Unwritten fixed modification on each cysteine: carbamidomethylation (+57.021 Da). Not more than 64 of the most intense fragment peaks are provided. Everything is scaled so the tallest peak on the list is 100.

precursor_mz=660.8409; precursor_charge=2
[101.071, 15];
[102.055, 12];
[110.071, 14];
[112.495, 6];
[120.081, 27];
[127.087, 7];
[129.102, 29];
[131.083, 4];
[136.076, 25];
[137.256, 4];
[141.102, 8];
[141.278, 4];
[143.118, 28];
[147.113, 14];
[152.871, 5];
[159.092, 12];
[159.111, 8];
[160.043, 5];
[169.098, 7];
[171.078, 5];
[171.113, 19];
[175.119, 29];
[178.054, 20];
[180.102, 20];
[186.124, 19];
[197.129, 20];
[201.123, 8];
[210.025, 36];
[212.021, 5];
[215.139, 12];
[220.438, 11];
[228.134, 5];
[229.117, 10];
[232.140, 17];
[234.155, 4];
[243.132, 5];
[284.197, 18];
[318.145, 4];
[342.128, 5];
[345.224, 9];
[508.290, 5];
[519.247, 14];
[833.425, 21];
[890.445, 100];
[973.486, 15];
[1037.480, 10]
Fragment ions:
175.119,y1
232.140,y2
345.224,y3
508.290,y4
833.425,y7
890.445,y8
1037.480,y9
519.247,y9^2
171.113,b2
284.197,b3
973.486,y9-64
143.118,a2
136.076,immonium Y
Leading candidate: GIIM[Oxidation]GPNNYLGR, probability 99%
Theoretical neutral mass: 1319.6656 Da; Intensity explained: 46%; Backbone bonds with an ion: 8 of 11; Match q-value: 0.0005; Residues the ladder does not order: G1-I2, P6-N8

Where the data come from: For digestion, trypsin was used. MS used: Orbitrap Fusion. These are deconvoluted peaks, so an ion of higher charge, the precursor included, can appear at its 1+ m/z.